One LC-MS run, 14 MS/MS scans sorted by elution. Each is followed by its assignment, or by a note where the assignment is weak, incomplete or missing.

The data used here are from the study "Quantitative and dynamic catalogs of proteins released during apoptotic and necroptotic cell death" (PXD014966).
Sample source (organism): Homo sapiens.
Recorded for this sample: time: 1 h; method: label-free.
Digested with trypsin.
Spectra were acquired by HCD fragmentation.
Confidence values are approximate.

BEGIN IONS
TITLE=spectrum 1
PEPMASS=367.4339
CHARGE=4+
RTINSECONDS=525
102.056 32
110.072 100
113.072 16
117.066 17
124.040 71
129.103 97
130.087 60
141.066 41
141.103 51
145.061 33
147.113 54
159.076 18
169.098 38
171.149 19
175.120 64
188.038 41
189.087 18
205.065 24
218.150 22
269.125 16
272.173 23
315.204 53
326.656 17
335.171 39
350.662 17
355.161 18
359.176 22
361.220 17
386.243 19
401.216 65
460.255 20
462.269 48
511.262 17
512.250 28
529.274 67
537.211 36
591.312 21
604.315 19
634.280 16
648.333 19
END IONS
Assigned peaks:
m/z 147.113: y1
m/z 218.150: y2
m/z 315.204: y3
m/z 386.243: y4
m/z 169.098: b2
m/z 129.103: y1-H2O
m/z 130.087: y1-NH3
m/z 141.103: a2
m/z 102.056: immonium E
m/z 110.072: immonium H
Call: PASESPHHHTAPAK
Confidence: 90%
Other possibilities: none found
Calculated mass: 1465.7062 Da
Backbone bonds with an ion: 5 of 13
Protein match: Cystathionine beta-synthase (CBS, P35520)
Neutral mass: 1465.706 Da
Residues whose order the peaks leave open: P1-A2, S3-T10

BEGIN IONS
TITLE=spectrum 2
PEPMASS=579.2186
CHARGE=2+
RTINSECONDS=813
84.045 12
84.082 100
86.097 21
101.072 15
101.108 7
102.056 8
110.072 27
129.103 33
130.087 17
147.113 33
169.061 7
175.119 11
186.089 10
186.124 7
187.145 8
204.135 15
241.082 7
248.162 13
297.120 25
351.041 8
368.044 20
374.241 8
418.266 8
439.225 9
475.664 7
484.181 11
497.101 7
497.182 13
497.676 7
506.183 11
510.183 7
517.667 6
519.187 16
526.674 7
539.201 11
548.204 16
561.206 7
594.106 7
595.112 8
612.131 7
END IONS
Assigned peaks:
m/z 147.113: y1
m/z 248.162: y2
m/z 418.266: y4
m/z 368.044: b3
m/z 129.103: y1-H2O
m/z 130.087: y1-NH3
m/z 594.106: b5-H2O
m/z 84.045: immonium E-H2O
m/z 84.082: immonium K-NH3
m/z 86.097: immonium L/I
m/z 101.072: immonium Q
m/z 101.108: immonium K
m/z 102.056: immonium E
Call: EGQEDQGLTK, carrying an iron(III) ion in place of three protons (+52.911 Da) at an undetermined site
Confidence: 40%
Other possibilities: none found
Neutral mass: 1156.423 Da

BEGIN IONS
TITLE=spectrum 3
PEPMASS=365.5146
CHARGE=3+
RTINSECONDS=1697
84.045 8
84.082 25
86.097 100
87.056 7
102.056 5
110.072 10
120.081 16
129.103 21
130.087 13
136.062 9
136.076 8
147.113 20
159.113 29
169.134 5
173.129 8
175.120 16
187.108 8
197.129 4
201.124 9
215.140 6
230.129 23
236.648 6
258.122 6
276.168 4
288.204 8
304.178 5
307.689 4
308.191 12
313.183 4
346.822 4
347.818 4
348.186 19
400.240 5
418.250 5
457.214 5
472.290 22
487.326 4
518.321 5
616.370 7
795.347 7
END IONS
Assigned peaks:
m/z 147.113: y1
m/z 457.214: y3
m/z 795.347: y6
m/z 201.124: b2
m/z 129.103: y1-H2O
m/z 130.087: y1-NH3
m/z 173.129: a2
m/z 84.082: immonium K-NH3
m/z 86.097: immonium L/I
m/z 87.056: immonium N
m/z 110.072: immonium H
m/z 120.081: immonium F
Call: LSVNSHFM(+31.99)K
Confidence: 60%
Other possibilities: none found
Neutral mass: 1093.522 Da

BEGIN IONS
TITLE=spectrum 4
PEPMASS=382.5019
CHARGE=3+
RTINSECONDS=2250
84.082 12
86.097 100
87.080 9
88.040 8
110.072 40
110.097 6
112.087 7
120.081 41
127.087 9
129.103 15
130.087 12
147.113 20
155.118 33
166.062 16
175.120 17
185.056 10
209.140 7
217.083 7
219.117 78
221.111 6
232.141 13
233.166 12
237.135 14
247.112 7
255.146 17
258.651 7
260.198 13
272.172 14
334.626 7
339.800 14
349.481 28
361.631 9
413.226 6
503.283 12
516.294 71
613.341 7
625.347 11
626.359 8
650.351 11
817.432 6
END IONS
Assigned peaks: nothing assigned
Call: none found
Neutral mass: 1144.484 Da

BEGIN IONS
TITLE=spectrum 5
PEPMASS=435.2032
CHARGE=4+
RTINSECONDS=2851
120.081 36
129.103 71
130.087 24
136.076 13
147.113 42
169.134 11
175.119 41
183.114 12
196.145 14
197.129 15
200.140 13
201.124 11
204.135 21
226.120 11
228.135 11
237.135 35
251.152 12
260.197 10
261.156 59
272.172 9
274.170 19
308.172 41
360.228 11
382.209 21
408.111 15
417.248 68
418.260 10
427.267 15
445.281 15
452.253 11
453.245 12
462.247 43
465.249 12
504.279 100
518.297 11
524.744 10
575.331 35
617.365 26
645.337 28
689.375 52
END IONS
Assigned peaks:
m/z 147.113: y1
m/z 260.197: y2
m/z 445.281: y4
m/z 129.103: y1-H2O
m/z 130.087: y1-NH3
m/z 427.267: y4-H2O
Call: NHDHQEIAVPVANLK and an iron(III) ion in place of three protons (+52.911 Da), position not fixed by the fragments
Confidence: 40%
Other possibilities: none found
Neutral mass: 1736.784 Da

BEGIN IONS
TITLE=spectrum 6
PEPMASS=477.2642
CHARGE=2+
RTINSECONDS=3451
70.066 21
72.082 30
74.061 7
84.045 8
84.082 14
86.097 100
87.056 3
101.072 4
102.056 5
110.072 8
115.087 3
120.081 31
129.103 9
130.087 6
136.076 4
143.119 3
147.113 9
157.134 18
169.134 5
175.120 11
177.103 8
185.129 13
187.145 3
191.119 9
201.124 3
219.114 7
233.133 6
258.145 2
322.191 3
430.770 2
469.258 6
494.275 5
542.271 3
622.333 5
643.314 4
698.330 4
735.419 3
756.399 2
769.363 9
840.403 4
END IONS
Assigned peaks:
m/z 175.120: y1
m/z 494.275: y4
m/z 622.333: y5
m/z 735.419: y6
m/z 219.114: b2
m/z 191.119: a2
m/z 74.061: immonium T
m/z 84.045: immonium Q-NH3
m/z 86.097: immonium L/I
m/z 101.072: immonium Q
m/z 120.081: immonium F
Call: AFIQFATR
Confidence: 65%
Other possibilities: none found
Neutral mass: 952.514 Da

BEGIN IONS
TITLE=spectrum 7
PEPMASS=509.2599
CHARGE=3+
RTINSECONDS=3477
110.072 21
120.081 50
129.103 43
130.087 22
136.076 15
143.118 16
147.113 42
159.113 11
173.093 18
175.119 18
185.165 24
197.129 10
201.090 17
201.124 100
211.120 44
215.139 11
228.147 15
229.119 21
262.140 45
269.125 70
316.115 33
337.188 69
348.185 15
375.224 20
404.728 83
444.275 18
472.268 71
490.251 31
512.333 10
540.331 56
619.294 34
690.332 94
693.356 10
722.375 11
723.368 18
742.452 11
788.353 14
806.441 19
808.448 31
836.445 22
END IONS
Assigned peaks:
m/z 147.113: y1
m/z 262.140: y2
m/z 375.224: y3
m/z 490.251: y4
m/z 619.294: y5
m/z 690.332: y6
m/z 228.147: b2
m/z 472.268: b4
m/z 836.445: b8
m/z 129.103: y1-H2O
m/z 130.087: y1-NH3
m/z 211.120: b2-NH3
m/z 444.275: a4
m/z 808.448: a8
m/z 316.115: internal-AED
m/z 120.081: immonium F
Call: ARPFPD(-18.01)GLAEDIDK
Confidence: 85%
Other possibilities: none found
Calculated mass: 1524.7573 Da
Backbone bonds with an ion: 8 of 13
Protein match: Elongation factor 2 (EEF2, P13639)
Neutral mass: 1524.758 Da
Residues whose order the peaks leave open: A1-R2, P3-F4, P5-L8

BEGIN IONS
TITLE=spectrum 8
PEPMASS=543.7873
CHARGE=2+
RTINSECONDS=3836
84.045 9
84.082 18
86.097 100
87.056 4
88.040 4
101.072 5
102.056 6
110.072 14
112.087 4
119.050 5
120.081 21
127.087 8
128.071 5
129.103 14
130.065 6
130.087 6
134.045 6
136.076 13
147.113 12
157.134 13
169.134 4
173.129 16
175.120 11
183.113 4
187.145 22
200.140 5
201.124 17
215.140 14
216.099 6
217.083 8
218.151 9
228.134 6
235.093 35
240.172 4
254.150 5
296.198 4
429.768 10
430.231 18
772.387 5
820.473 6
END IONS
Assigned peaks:
m/z 134.045: y1
m/z 235.093: y2
m/z 215.140: b2
m/z 217.083: y2-H2O
m/z 187.145: a2
m/z 254.150: internal-GPV
m/z 296.198: internal-PVV
m/z 86.097: immonium L/I
m/z 88.040: immonium D
Call: TLLGDGPVVTD
Confidence: 60%
Other possibilities: none found
Neutral mass: 1085.560 Da

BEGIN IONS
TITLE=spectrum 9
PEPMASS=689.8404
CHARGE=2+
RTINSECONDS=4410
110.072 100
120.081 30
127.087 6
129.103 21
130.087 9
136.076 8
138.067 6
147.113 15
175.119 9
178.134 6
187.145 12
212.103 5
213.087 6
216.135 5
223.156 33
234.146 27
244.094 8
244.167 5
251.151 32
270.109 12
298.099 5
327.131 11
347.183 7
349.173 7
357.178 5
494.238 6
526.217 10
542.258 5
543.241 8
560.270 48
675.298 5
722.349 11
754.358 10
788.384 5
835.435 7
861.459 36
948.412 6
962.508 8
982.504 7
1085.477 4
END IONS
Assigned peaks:
m/z 175.119: y1
m/z 861.459: y8
m/z 962.508: y9
m/z 270.109: b3
m/z 127.087: a2
m/z 120.081: immonium F
Call: GPDFTPSFANLGR
Confidence: 80%
Other possibilities: HLC(+57.02)FGRLTC(+57.02)SK (confidence 5%)
Neutral mass: 1377.666 Da

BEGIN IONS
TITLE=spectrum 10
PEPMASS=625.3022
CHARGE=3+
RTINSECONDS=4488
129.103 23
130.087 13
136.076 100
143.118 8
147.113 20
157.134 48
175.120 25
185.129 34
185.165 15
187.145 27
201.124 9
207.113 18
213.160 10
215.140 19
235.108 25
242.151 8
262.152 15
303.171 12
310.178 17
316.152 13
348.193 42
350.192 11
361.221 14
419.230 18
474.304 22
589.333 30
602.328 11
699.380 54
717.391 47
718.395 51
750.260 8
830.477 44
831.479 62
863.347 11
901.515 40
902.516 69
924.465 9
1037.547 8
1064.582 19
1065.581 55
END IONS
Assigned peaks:
m/z 175.120: y1
m/z 602.328: y6
m/z 699.380: y7
m/z 350.192: y7²⁺
m/z 185.129: b2
m/z 750.260: b7
m/z 863.347: b8
m/z 157.134: a2
Call: ALASPEQLAQLPSSGVPR plus an iron(III) ion in place of three protons (+52.911 Da), site not determined
Confidence: 40%
Other possibilities: none found
Neutral mass: 1872.885 Da

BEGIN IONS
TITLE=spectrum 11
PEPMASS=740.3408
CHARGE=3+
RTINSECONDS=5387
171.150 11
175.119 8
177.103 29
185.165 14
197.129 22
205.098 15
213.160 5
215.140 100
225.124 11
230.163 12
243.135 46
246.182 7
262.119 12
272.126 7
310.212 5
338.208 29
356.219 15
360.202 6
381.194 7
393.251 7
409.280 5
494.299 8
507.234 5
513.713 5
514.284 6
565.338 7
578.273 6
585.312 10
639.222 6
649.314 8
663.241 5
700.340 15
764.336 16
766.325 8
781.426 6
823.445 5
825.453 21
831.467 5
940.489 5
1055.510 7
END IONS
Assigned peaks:
m/z 246.182: y2
m/z 393.251: y3
m/z 197.129: y3²⁺
m/z 494.299: y4
m/z 565.338: y5
m/z 825.453: y7
m/z 940.489: y8
m/z 1055.510: y9
m/z 243.135: b2
m/z 356.219: b3
m/z 225.124: b2-H2O
m/z 338.208: b3-H2O
m/z 215.140: a2
m/z 185.165: internal-LV-CO
m/z 213.160: internal-LV
Call: EILVGDVGQTVDDPYATFVK with an iron(III) ion in place of three protons (+52.911 Da); the site is not settled
Confidence: 40%
Other possibilities: none found
Neutral mass: 2218.001 Da

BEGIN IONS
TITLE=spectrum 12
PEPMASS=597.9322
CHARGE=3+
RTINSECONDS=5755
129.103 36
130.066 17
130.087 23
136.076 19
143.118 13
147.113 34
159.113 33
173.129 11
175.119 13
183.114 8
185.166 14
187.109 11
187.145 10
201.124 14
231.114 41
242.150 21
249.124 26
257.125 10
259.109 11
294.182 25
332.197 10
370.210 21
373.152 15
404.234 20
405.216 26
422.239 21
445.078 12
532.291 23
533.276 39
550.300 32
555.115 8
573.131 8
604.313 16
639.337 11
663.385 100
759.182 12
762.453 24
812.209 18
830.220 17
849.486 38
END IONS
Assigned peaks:
m/z 147.113: y1
m/z 294.182: y2
m/z 422.239: y3
m/z 550.300: y4
m/z 663.385: y5
m/z 332.197: y5²⁺
m/z 762.453: y6
m/z 849.486: y7
m/z 759.182: b6
m/z 830.220: b7
m/z 129.103: y1-H2O
m/z 130.087: y1-NH3
m/z 405.216: y3-NH3
m/z 532.291: y4-H2O
m/z 533.276: y4-NH3
m/z 259.109: b2-H2O
m/z 373.152: b3-H2O
m/z 812.209: b7-H2O
m/z 249.124: a2
m/z 159.113: internal-SV-CO
m/z 173.129: internal-LS-CO
m/z 183.114: internal-LS-H2O
m/z 187.109: internal-SV
m/z 201.124: internal-LS
m/z 242.150: internal-LQ
m/z 257.125: internal-QQ
m/z 370.210: internal-LQQ
Call: EFNEEGALSVLQQFK + an iron(III) ion in place of three protons (+52.911 Da) (site open)
Confidence: 90%
Other possibilities: none found
Protein match: Heterogeneous nuclear ribonucleoprotein R (HNRNPR, O43390)
Neutral mass: 1790.775 Da

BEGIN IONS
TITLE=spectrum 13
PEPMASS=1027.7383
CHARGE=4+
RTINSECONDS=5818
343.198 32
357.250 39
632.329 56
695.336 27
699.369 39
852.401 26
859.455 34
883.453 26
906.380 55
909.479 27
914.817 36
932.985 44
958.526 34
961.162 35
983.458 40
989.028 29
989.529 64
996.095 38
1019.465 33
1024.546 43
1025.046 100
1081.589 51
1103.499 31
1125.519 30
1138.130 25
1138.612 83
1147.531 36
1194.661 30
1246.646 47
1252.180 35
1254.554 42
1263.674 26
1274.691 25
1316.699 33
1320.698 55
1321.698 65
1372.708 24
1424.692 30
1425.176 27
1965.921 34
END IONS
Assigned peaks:
m/z 852.401: y6
m/z 1125.519: y8
m/z 1254.554: y9
m/z 1965.921: y16
m/z 983.458: y16²⁺
m/z 1424.692: y25²⁺
m/z 906.380: b8
m/z 1019.465: b9
m/z 1147.531: b10
Call: IIPTLEEGLQLPSPTATSQLPLESDAVEC(+57.02)LNYQHYK with an iron(III) ion in place of three protons (+52.911 Da); the site is not settled
Confidence: 40%
Other possibilities: none found
Neutral mass: 4106.924 Da

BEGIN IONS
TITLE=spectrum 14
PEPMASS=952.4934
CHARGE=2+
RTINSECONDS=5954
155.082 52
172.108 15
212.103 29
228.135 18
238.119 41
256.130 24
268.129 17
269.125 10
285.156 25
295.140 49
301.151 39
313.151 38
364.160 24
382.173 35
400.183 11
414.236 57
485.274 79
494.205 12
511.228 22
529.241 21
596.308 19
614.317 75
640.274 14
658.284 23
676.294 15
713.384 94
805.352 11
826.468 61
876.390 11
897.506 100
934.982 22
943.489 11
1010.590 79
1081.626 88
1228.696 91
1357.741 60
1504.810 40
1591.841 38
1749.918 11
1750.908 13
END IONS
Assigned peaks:
m/z 301.151: y3
m/z 414.236: y4
m/z 485.274: y5
m/z 614.317: y6
m/z 713.384: y7
m/z 826.468: y8
m/z 897.506: y9
m/z 1010.590: y10
m/z 1081.626: y11
m/z 1228.696: y12
m/z 1357.741: y13
m/z 1504.810: y14
m/z 1591.841: y15
m/z 1749.918: y17
m/z 155.082: b2
m/z 212.103: b3
m/z 313.151: b4
m/z 400.183: b5
m/z 676.294: b7
m/z 596.308: y6-H2O
m/z 295.140: b4-H2O
m/z 382.173: b5-H2O
m/z 529.241: b6-H2O
m/z 658.284: b7-H2O
m/z 805.352: b8-H2O
m/z 876.390: b9-H2O
m/z 285.156: a4
m/z 943.489: precursor-H2O²⁺
m/z 238.119: internal-PGT-H2O
m/z 256.130: internal-PGT
m/z 268.129: internal-LN(-17.03)G
m/z 1750.908: y17 iso1
Call: GPGTSFEFALAIVEALN(-17.03)GK
Confidence: 75%
Other possibilities: none found
Neutral mass: 1902.972 Da